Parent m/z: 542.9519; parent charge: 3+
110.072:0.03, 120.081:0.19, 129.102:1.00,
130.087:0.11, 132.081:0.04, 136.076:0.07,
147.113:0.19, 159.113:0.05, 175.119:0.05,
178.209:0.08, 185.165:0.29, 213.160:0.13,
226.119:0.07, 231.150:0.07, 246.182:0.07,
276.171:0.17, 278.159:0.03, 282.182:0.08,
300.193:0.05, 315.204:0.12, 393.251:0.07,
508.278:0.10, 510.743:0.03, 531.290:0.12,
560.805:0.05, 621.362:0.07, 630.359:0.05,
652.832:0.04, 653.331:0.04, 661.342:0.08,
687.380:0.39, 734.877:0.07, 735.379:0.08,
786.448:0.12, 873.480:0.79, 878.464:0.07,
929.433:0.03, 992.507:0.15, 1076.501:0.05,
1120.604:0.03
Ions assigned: no ion series assigned
First choice: not identified
Measured neutral mass: 1625.834 Da

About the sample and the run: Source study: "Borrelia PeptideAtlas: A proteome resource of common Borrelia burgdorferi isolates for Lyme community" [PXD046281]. The sample analysed here came from Borreliella burgdorferi. Sample details: run type: fraction series; strain: B31-5A4; extract: total proteome, high pH reversed-phase fractionation; fraction: fraction 1.